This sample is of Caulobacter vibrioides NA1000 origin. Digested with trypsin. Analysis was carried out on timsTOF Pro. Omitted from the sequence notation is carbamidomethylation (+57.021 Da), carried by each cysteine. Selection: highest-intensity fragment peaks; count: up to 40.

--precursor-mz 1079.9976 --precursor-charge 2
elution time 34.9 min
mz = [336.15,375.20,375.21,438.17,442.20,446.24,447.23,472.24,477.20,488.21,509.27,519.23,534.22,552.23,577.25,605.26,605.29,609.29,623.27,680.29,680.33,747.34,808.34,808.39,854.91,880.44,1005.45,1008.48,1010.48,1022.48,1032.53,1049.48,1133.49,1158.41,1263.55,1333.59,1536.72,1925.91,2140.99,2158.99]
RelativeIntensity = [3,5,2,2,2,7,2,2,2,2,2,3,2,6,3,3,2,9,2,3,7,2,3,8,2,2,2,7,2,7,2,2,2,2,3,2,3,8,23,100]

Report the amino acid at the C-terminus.
That is arginine (R).

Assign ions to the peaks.
| m/z | ion |
|---|---|
| 375.20 | y_3 +AER |
| 446.24 | y_4 +A |
| 609.29 | y_5 +Y |
| 680.33 | y_6 +A |
| 808.39 | y_7 +Q |
| 1008.48 | y_9 +EA |
| 1536.72 | y_14 |
| 854.91 | y_16^2 +TA |
| 336.15 | b_3 +AYT |
| 552.23 | b_5 +DT |
| 623.27 | b_6 +A |
| 680.29 | b_7 +G |
| 808.34 | b_8 +Q |
| 1022.48 | b_10 +TL |
| 534.22 | b_5-H2O |
| 605.26 | b_6-H2O |
| 1005.45 | b_10-NH3 |
| 1263.55 | b_12-NH3 |
| 1333.59 | b_13-H2O |
| 2158.99 | prec |
| 472.24 | int QTLE |

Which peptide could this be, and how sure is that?
AYTDTAGQTLEEAQAYAAER (99%)

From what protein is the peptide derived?
DUF883 domain-containing protein (CCNA_03674, A0A0H3CC69), residues 64 to 83.